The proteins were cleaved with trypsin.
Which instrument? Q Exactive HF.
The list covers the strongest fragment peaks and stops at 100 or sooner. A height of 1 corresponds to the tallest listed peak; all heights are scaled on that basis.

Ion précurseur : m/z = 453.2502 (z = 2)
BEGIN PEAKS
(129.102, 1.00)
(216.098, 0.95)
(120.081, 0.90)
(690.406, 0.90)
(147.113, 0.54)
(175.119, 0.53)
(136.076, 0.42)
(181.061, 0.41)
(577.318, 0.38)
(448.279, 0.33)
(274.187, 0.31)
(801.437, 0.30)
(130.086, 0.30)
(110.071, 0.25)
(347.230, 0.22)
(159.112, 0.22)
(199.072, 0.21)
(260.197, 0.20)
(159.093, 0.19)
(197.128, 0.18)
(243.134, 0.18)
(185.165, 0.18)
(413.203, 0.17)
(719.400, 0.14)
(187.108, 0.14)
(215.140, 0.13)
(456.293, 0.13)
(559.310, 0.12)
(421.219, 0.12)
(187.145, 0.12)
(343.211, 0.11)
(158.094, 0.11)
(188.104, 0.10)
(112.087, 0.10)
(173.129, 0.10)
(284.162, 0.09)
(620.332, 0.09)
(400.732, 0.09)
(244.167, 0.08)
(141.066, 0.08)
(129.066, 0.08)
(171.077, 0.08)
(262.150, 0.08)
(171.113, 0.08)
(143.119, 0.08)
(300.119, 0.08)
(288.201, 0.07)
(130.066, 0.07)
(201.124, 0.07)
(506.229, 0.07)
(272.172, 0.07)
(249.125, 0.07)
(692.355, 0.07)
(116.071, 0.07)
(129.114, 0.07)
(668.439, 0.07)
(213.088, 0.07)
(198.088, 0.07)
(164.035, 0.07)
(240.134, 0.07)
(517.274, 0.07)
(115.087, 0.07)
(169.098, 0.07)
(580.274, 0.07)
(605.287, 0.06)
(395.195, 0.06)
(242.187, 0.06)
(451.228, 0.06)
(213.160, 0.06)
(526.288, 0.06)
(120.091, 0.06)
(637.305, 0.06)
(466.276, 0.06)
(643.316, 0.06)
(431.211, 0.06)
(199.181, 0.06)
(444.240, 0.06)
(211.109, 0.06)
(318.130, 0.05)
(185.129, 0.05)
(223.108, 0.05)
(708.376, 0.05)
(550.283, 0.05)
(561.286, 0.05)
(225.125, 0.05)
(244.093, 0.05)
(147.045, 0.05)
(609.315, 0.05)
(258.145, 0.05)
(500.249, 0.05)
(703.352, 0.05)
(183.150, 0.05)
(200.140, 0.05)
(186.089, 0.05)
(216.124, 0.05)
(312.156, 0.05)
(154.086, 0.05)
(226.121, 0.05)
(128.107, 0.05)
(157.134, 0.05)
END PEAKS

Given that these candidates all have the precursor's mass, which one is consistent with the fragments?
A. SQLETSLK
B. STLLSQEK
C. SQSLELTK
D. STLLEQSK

Answer: A
b and y ions matched: 7 for A, 1 for B, 3 for C and 1 for D.

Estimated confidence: 99%
Assigned peaks:
* 129.102 = y1-18
* 130.086 = y1-17
* 147.113 = y1
* 188.104 = a2
* 198.088 = b2-18
* 199.072 = b2-17
* 216.098 = b2
* 242.187 = y2-18
* 260.197 = y2
* 300.119 = int. ETS-18
* 312.156 = b3-17
* 318.130 = int. ETS
* 347.230 = y3
* 400.732 = y7-18^2
* 431.211 = int. LETS
* 444.240 = prec-18^2
* 448.279 = y4
* 559.310 = y5-18
* 577.318 = y5
* 690.406 = y6
* 801.437 = y7-17